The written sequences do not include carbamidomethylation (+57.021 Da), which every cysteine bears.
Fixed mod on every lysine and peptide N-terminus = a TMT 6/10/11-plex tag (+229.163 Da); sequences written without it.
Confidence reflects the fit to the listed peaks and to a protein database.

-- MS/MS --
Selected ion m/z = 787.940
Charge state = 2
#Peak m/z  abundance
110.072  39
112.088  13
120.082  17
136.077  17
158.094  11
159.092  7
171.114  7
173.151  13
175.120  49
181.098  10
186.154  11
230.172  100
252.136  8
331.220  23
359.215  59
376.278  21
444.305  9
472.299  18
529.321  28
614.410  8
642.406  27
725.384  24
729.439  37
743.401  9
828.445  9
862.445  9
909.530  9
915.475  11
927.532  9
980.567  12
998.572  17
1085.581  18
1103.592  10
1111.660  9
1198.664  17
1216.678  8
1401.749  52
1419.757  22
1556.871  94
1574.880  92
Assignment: no peptide assigned
Neutral mass: 1573.865 Da

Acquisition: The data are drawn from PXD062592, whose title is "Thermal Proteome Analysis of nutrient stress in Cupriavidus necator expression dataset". Species sampled: Cupriavidus necator H16. Recorded for this sample: strain: H16; material: cells. The protease here was trypsin. Analysis was carried out on Q Exactive. Where isotope peaks gave a fragment's charge, it was converted to its singly charged m/z.